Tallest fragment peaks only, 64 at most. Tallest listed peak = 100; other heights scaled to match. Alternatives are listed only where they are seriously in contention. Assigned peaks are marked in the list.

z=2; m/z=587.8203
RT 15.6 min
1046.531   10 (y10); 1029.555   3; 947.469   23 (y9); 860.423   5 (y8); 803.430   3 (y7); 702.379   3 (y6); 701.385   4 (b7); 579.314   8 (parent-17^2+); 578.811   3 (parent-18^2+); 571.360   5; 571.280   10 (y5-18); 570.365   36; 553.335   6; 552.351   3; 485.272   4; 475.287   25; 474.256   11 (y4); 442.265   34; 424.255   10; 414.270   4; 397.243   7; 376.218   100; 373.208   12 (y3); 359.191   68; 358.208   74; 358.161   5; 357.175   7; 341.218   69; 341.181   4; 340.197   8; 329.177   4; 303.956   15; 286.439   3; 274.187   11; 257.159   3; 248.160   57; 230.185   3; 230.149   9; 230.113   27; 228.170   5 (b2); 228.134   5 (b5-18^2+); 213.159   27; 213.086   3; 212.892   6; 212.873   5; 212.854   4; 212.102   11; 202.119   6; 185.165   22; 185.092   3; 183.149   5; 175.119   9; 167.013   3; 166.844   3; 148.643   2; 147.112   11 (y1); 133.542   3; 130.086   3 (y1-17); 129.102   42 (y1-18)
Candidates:
1. KVSGTLDTPEK | strong, 90%
Chemical formula: C50H87N13O19
Intensity explained: 18%
Bond coverage: 8 of 10
Protein's organism: Homo sapiens

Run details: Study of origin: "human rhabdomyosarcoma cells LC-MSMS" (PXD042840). Organism: Homo sapiens. Peptides were produced with trypsin as the protease. Recorded with HCD fragmentation (instrument: Q Exactive HF).